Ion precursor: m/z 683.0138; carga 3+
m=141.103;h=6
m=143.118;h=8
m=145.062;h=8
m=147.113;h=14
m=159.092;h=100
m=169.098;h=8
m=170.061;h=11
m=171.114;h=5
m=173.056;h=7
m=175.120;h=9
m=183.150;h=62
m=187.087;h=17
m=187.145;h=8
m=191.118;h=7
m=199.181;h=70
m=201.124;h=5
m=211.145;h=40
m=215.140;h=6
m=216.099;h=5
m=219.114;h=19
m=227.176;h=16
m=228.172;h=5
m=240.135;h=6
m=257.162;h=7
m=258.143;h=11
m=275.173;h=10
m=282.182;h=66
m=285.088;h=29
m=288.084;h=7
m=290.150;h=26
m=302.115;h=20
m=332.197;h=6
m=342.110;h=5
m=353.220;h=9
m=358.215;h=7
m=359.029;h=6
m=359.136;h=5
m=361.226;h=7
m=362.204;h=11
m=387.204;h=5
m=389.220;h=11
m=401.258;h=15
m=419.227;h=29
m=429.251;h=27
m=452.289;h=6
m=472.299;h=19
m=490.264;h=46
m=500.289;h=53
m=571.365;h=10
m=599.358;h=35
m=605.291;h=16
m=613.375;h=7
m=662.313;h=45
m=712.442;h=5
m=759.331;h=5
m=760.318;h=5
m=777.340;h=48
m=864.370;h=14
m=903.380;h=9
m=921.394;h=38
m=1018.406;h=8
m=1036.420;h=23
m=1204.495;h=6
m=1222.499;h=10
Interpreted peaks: internal-AV-CO (143.118) | internal-GS (145.062) | y1 (147.113) | imm(W) (159.092) | internal-AV (171.114) | internal-DG (173.056) | internal-IP-CO (183.150) | internal-AF-CO (191.118) | a2 (199.181) | internal-IP (211.145) | internal-SQ (216.099) | internal-AF (219.114) | b2 (227.176) | y2-H2O (257.162) | y2-NH3 (258.143) | y2 (275.173) | internal-PIA (282.182) | internal-N[+0.9840]GD (288.084) | internal-AFA (290.150) | internal-WD (302.115) | internal-IAF (332.197) | internal-WDG (359.136) | y3 (362.204) | internal-AFAV (389.220) | y4 (419.227) | internal-PIAF (429.251) | y5 (490.264) | internal-PIAFA (500.289) | internal-PIAFAV (599.358) | y6 (605.291) | y7 (662.313) | y8-H2O (759.331) | y8-NH3 (760.318) | y8 (777.340) | y9 (864.370) | y10-H2O (903.380) | y10 (921.394) | y11-H2O (1018.406) | y11 (1036.420) | y12-H2O (1204.495) | y12 (1222.499)
Candidate: LIPIAFAVWDGSN[+0.9840]GDAGSQK 0.99
Chemical formula: C92H139N23O30; Monoisotopic mass: 2046.0058 Da; Precursor mass error: +6.7 ppm; Matched intensity: 82%; Cleavages seen: 13 of 19

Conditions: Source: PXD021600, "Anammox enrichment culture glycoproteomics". Species in the dataset: Candidatus Kuenenia stuttgartensis and Candidatus Brocadia sapporoensis. The sample: material: enrichment culture biomass. The peptides come from proteins digested with trypsin. For these measurements the instrument was Q Exactive and fragmentation was done by HCD.